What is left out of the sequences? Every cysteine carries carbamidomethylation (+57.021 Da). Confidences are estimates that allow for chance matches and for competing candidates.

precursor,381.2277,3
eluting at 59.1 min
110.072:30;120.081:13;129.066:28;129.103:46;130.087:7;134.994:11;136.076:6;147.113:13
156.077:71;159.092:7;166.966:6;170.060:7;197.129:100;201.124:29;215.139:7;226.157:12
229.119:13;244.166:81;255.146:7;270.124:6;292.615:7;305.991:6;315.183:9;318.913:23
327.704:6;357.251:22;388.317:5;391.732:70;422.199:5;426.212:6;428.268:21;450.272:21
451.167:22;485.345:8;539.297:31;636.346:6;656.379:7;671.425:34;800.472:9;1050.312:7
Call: EIVEWKIPK, probability 99%
PTMs: none | Formula: C55H88N12O14 | Precursor error: +6.1 ppm | Matched intensity: 44% | Backbone bonds with an ion: 7 of 8 | Organism: Homo sapiens | Precursor neutral mass: 1140.661 Da
Peak identities: y1-H2O (129.103); y1-NH3 (130.087); y1 (147.113); immonium W (159.092); a2 (215.139); y2-H2O (226.157); y2 (244.166); y5-NH3++ (327.704); y3 (357.251); y6-H2O++ (391.732); internal WKI (428.268); y7++ (450.272); y4 (485.345); y5 (671.425); y6 (800.472)

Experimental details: Taxonomy: Homo sapiens. The proteins were cleaved with trypsin. The fragmentation method was HCD.